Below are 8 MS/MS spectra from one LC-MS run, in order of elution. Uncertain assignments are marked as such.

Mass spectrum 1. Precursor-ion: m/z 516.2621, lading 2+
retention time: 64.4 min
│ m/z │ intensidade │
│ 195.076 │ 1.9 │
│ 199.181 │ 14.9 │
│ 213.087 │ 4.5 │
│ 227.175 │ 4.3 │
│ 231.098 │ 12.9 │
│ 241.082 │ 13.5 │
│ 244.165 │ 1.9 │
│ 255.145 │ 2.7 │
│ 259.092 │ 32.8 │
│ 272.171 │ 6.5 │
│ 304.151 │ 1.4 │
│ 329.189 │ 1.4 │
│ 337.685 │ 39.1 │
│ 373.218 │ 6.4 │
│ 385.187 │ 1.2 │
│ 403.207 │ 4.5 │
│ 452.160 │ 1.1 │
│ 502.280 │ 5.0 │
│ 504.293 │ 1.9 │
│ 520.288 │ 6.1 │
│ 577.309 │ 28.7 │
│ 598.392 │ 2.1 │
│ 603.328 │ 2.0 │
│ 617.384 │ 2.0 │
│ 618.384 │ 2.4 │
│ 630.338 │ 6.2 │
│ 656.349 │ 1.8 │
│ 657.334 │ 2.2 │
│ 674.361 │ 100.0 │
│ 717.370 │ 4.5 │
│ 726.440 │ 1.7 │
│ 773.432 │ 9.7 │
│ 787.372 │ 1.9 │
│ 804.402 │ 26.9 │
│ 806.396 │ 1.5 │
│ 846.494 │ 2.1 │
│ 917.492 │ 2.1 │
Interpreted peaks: {"272.17": "y2 +PR", "373.22": "y3 +T", "520.29": "y4 +F", "577.31": "y5 +G", "674.36": "y6 +P", "337.69": "y6^2", "773.43": "y7 +V", "259.09": "b2 +EQ(deam)", "255.15": "y2-NH3", "502.28": "y4-H2O", "656.35": "y6-H2O", "657.33": "y6-NH3", "241.08": "b2-H2O", "231.10": "a2"}
Putative IDs:
1) EQ(deam)VPGFTPR [99%]
Mass error: +1.2 ppm
Protein: C-1-tetrahydrofolate synthase, cytoplasmic (MTHFD1, P11586)
Measured neutral mass: 1030.510 Da

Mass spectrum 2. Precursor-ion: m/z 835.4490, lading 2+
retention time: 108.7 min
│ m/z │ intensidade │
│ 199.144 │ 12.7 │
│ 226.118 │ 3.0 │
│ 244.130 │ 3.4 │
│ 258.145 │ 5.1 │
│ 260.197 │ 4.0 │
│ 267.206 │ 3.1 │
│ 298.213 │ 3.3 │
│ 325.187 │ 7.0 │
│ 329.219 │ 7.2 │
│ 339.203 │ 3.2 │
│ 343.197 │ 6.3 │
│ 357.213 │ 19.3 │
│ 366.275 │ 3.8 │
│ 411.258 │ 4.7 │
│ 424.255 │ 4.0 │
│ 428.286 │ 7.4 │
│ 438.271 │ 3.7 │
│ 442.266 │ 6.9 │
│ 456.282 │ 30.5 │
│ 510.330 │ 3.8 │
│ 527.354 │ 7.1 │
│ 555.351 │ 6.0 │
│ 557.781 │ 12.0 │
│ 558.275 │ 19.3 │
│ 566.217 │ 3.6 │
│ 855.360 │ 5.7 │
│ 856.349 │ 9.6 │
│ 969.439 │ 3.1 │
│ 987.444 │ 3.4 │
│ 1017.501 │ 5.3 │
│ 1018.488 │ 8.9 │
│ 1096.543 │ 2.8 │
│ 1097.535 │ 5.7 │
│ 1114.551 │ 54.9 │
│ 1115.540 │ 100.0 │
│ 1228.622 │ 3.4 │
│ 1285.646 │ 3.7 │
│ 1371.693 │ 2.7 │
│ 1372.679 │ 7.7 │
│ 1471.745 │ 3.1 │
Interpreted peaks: {"260.20": "y2 +LK", "1018.49": "y9", "1115.54": "y10 +P", "558.28": "y10^2", "1228.62": "y11 +L", "1285.65": "y12 +G", "1372.68": "y13 +S", "1471.75": "y14 +V", "199.14": "b2 +VV", "298.21": "b3 +V", "442.27": "b5 +SG", "555.35": "b6 +L", "357.21": "y3-H2O", "1097.54": "y10-H2O", "424.26": "b5-H2O", "527.35": "a6", "226.12": "internal-VSG-H2O", "244.13": "internal-VSG", "258.15": "internal-SGL", "343.20": "internal-VVSG"}
Putative IDs:
1) VVVSGLPPSGSWQ(deam)DLK [90%]
Mass error: +6.7 ppm
Protein: Serine/arginine-rich splicing factor 1 (SRSF1, Q07955)
Measured neutral mass: 1668.883 Da

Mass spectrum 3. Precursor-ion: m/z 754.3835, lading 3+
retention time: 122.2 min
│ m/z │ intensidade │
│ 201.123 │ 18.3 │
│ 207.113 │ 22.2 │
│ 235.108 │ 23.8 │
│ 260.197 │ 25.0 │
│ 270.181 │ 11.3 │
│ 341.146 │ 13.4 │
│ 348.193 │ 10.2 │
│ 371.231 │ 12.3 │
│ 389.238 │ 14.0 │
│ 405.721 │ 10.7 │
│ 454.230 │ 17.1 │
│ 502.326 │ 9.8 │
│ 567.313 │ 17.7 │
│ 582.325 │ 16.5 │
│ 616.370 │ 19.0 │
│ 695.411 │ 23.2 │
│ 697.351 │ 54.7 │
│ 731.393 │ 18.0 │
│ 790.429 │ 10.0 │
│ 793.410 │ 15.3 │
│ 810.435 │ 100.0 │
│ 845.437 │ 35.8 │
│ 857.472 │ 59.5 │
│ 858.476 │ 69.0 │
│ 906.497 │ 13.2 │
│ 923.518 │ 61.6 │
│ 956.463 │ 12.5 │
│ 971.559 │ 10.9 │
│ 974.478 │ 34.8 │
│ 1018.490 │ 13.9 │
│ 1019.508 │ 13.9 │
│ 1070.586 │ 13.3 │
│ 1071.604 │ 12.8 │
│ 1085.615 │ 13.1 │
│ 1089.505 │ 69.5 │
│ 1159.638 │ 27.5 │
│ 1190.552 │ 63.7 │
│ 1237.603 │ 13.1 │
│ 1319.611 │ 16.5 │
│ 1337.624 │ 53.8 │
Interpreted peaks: {"260.20": "y2 +IK", "389.24": "y3 +E", "502.33": "y4 +L", "616.37": "y5 +N", "731.39": "y6 +D", "845.44": "y7 +N", "974.48": "y8 +E", "1089.51": "y9 +D", "1190.55": "y10 +T", "1337.62": "y11 +F", "697.35": "b6", "810.44": "b7 +L", "405.72": "b7^2", "923.52": "b8 +L", "1070.59": "b9 +F", "371.23": "y3-H2O", "956.46": "y8-H2O", "1319.61": "y11-H2O", "793.41": "b7-NH3", "906.50": "b8-NH3", "201.12": "a2", "341.15": "internal-PEN", "454.23": "internal-PENL", "567.31": "internal-PENLL"}
Putative IDs:
1) DLKPENLLFTDENDNLEIK with an M+1 precursor [90%]
Protein: Ribosomal protein S6 kinase alpha-5 (RPS6KA5, O75582)
Measured neutral mass: 2260.129 Da (M+1 peak)

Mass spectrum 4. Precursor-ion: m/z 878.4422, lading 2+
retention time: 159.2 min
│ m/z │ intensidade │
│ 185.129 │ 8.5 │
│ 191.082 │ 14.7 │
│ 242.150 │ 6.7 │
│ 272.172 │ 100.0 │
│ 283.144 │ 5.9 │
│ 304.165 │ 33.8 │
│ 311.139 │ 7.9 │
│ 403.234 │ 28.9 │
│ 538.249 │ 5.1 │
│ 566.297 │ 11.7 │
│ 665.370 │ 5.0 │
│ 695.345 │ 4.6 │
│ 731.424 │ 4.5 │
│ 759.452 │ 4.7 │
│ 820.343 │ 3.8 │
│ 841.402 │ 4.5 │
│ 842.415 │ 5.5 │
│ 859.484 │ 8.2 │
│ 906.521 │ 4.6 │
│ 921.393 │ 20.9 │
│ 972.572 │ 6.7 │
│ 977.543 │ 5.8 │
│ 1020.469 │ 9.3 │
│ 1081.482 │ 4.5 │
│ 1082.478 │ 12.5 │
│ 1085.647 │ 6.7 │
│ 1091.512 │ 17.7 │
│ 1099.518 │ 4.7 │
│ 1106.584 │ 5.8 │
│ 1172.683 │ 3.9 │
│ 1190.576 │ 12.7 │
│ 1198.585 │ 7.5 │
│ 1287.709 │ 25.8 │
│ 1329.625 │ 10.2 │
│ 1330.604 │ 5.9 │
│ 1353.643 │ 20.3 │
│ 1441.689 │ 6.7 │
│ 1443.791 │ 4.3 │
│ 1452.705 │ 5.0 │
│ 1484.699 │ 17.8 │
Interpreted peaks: {"272.17": "y2 +PR", "1020.47": "y8", "1091.51": "y9 +A", "1190.58": "y10 +V", "1353.64": "y11 +Y", "1452.71": "y12 +V", "191.08": "b1 +(carb)-F", "304.17": "b2 +L", "403.23": "b3 +V", "566.30": "b4 +Y", "665.37": "b5 +V", "1484.70": "b12"}
Putative IDs:
1) (carb)-FLVYVANFDEKDPR [99%]
Mass error: +4.0 ppm
Protein: Rab GDP dissociation inhibitor beta (GDI2, P50395)
Measured neutral mass: 1754.870 Da

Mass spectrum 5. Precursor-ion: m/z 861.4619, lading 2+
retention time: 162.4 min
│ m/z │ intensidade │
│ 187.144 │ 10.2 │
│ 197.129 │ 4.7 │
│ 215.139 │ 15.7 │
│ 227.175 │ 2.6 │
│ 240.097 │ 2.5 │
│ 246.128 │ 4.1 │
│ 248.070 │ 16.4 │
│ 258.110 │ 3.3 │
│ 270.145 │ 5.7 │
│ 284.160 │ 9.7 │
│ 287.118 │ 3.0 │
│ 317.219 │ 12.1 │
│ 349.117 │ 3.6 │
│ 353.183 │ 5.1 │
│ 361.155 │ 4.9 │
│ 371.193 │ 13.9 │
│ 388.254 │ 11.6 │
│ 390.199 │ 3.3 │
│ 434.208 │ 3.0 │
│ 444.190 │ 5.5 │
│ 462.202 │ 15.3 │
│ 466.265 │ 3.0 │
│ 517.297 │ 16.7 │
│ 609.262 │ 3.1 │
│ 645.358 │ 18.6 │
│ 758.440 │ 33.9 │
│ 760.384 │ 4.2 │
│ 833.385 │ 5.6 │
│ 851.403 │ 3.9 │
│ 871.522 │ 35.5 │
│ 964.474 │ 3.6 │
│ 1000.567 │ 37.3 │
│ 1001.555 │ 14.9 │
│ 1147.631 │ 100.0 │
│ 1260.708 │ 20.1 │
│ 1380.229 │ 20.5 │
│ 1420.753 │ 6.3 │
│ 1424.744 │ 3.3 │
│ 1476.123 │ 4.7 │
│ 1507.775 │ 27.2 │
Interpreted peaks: {"317.22": "y3 +GIK", "388.25": "y4 +A", "517.30": "y5 +E", "645.36": "y6 +Q", "758.44": "y7 +L", "871.52": "y8 +L", "1000.57": "y9 +Q(deam)", "1147.63": "y10 +F", "1260.71": "y11 +I", "1420.75": "y12 +C(cam)", "1507.78": "y13 +S", "215.14": "b2 +IT", "462.20": "b4 +SC(cam)", "851.40": "b7 +IFQ(deam)", "964.47": "b8 +L", "197.13": "b2-H2O", "284.16": "b3-H2O", "444.19": "b4-H2O", "833.39": "b7-H2O", "187.14": "a2", "434.21": "a4", "227.18": "internal-LL", "240.10": "internal-QE-H2O", "248.07": "internal-SC(cam)", "258.11": "internal-QE", "349.12": "internal-TSC(cam)", "353.18": "internal-LQE-H2O", "361.16": "internal-SC(cam)I", "371.19": "internal-LQE", "390.20": "internal-IFQ(deam)"}
Putative IDs:
1) ITSC(cam)IFQ(deam)LLQEAGIK [99%]
Mass error: +1.3 ppm
Protein: Bifunctional phosphoribosylaminoimidazole carboxylase/phosphoribosylaminoimidazole succinocarboxamide synthetase (PAICS, P22234)
Measured neutral mass: 1720.909 Da

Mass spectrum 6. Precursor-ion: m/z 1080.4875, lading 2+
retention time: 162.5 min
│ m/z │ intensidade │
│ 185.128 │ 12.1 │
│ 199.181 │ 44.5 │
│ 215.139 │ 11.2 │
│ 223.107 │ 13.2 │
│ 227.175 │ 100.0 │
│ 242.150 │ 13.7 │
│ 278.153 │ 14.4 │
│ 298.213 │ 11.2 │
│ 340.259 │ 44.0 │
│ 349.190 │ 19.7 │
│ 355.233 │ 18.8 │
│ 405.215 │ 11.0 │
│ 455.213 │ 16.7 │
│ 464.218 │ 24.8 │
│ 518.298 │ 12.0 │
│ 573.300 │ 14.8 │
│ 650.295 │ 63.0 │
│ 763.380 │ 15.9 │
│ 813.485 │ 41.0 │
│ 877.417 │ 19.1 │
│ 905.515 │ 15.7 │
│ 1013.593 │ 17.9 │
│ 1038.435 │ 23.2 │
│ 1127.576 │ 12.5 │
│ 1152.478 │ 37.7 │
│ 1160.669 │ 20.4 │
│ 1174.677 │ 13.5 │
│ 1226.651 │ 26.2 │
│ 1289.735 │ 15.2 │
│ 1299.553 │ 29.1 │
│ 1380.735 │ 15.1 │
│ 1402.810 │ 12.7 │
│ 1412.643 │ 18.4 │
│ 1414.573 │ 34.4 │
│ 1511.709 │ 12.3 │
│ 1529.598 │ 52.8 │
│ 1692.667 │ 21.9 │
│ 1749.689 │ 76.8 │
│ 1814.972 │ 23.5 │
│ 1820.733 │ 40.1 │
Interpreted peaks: {"278.15": "y2 +MK", "349.19": "y3 +A", "464.22": "y4 +D", "650.30": "y5 +W", "763.38": "y6 +I", "1038.44": "y8 +C(cam)N(deam)", "1152.48": "y9 +N", "1299.55": "y10 +F", "1414.57": "y11 +D", "1529.60": "y12 +D", "1692.67": "y13 +Y", "1749.69": "y14 +G", "1820.73": "y15 +A", "227.18": "b2 +LL", "340.26": "b3 +L", "199.18": "a2", "185.13": "internal-LA", "242.15": "internal-LAG", "298.21": "internal-LLA", "355.23": "internal-LLAG", "405.22": "internal-LAGY"}
Putative IDs:
1) LLLAGYDDFNC(cam)N(deam)IWDAMK [80%]
2) LLLAGYDDFN(deam)C(cam)NIWDAMK [15%]
Same sequence; the site is what is uncertain.
Protein: Guanine nucleotide-binding protein G(I)/G(S)/G(T) subunit beta-2 (GNB2, P62879)
Measured neutral mass: 2158.960 Da

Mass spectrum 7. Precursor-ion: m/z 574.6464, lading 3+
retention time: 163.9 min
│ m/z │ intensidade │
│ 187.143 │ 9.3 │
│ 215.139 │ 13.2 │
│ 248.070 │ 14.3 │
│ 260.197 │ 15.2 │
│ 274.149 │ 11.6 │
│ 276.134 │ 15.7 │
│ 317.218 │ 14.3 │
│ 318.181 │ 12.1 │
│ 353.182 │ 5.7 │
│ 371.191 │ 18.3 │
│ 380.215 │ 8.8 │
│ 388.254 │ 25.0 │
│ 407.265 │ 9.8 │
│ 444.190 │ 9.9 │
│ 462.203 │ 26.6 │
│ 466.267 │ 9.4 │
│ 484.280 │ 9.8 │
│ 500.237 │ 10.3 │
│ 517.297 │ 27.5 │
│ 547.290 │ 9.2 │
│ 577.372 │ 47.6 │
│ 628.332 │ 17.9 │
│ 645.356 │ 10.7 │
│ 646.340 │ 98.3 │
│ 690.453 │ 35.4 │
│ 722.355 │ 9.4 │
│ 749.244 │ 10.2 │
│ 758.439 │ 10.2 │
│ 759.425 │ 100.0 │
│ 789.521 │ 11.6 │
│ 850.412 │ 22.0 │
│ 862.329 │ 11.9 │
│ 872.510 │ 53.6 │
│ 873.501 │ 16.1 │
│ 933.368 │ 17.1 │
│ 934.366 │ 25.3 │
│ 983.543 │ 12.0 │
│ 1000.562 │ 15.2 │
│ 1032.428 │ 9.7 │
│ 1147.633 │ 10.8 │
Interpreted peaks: {"260.20": "y2 +IK", "317.22": "y3 +G", "388.25": "y4 +A", "517.30": "y5 +E", "646.34": "y6 +Q(deam)", "759.43": "y7 +L", "380.22": "y7^2", "872.51": "y8 +L", "1000.56": "y9 +Q", "1147.63": "y10 +F", "215.14": "b2 +IT", "462.20": "b4 +SC(cam)", "722.36": "b6 +IF", "850.41": "b7 +Q", "628.33": "y6-H2O", "983.54": "y9-NH3", "444.19": "b4-H2O", "187.14": "a2", "248.07": "internal-SC(cam)", "276.13": "internal-FQ", "371.19": "internal-EAGI", "484.28": "internal-QLLQ(deam)"}
Putative IDs:
1) ITSC(cam)IFQLLQ(deam)EAGIK [99%]
Mass error: +6.0 ppm
Protein: Bifunctional phosphoribosylaminoimidazole carboxylase/phosphoribosylaminoimidazole succinocarboxamide synthetase (PAICS, P22234)
Measured neutral mass: 1720.917 Da

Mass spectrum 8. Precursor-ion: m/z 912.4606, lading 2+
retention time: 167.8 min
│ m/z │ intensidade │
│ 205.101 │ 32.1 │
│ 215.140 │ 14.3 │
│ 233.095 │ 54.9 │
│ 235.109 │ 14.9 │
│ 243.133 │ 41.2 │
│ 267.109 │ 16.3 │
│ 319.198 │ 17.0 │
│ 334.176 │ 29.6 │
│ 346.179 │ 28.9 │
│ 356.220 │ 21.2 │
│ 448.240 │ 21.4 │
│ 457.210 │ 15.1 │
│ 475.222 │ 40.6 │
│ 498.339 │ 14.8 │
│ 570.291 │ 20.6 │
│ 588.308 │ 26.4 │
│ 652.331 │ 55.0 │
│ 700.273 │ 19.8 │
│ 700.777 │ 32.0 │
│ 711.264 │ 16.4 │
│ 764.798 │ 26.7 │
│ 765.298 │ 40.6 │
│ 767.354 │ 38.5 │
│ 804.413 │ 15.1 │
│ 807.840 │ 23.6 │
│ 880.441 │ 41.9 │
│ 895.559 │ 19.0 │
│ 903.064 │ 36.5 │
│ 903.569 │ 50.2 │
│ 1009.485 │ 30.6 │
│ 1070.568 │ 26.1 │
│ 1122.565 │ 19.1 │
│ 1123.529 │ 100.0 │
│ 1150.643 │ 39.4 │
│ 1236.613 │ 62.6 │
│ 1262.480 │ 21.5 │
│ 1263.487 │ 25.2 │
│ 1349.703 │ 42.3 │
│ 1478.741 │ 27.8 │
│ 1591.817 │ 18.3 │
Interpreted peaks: {"319.20": "y3 +ATK", "448.24": "y4 +E", "652.33": "y6 +GF", "767.35": "y7 +D", "880.44": "y8 +L", "1009.49": "y9 +Q(deam)", "1123.53": "y10 +N", "1236.61": "y11 +L", "1349.70": "y12 +L", "1478.74": "y13 +E", "1591.82": "y14 +L", "233.10": "b2 +TM", "346.18": "b3 +L", "475.22": "b4 +E", "588.31": "b5 +L", "457.21": "b4-H2O", "570.29": "b5-H2O", "205.10": "a2", "215.14": "internal-LE-CO", "243.13": "internal-LE", "356.22": "internal-LEL"}
Putative IDs:
1) TMLELLNQ(deam)LDGFEATK [95%]
Mass error: +2.4 ppm
Protein: 26S proteasome regulatory subunit 8 (PSMC5, P62195)
Measured neutral mass: 1822.907 Da

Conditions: The material is from Homo sapiens. The sample: run type: fraction series; material: cell lysate tryptic digest; method: 2D SCX-RP UHPLC-MS/MS, long gradients; fraction: SCX 20 mM salt step. Protease: trypsin. How were the ions fragmented? By HCD.